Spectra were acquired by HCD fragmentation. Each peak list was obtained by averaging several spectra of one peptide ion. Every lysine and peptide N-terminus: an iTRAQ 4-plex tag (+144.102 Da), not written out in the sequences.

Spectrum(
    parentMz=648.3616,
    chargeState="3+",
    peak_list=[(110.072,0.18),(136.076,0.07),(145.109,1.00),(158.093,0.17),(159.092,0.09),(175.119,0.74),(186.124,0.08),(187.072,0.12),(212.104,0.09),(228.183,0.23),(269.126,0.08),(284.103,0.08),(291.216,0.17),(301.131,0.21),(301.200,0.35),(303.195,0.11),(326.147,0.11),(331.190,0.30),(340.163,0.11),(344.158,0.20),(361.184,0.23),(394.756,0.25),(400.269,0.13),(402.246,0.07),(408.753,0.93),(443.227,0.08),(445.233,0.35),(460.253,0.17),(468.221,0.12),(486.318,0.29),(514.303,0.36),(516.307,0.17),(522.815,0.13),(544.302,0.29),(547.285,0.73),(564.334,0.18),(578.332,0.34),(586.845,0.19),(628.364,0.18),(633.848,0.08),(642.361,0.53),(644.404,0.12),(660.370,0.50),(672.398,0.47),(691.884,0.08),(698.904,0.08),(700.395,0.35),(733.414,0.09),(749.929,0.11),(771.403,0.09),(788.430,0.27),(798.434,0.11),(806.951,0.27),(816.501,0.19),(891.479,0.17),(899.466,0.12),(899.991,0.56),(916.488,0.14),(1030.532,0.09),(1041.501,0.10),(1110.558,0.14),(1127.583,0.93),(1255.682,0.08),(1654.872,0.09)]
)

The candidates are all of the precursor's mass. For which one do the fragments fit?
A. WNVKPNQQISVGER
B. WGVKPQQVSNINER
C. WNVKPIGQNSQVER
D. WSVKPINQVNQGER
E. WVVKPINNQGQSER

The answer is A, WNVKPNQQISVGER. The b and y ions that match come to 21 for A, 3 for B, 11 for C, 4 for D and 3 for E.

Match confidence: 99%
What each peak is: [(145.109, "whole tag"), (158.093, "y1-NH3"), (159.092, "immonium W"), (175.119, "y1"), (187.072, "internal GE"), (212.104, "internal PN"), (303.195, "a1"), (331.190, "b1"), (340.163, "internal PNQ"), (344.158, "y3-NH3"), (361.184, "y3"), (408.753, "b4^2"), (443.227, "y4-NH3"), (445.233, "b2"), (460.253, "y4"), (468.221, "internal PNQQ"), (486.318, "internal NVK"), (514.303, "b6^2"), (516.307, "a3"), (544.302, "b3"), (547.285, "y5"), (578.332, "b7^2"), (633.848, "b8-NH3^2"), (642.361, "b8^2"), (660.370, "y6"), (691.884, "y11-NH3^2"), (698.904, "b9^2"), (700.395, "y11^2"), (733.414, "b10-H2O^2"), (749.929, "y12^2"), (771.403, "y7-NH3"), (788.430, "y7"), (798.434, "y13-NH3^2"), (806.951, "y13^2"), (816.501, "b4"), (899.466, "y8-NH3"), (916.488, "y8"), (1030.532, "y9"), (1110.558, "y10-NH3"), (1127.583, "y10")]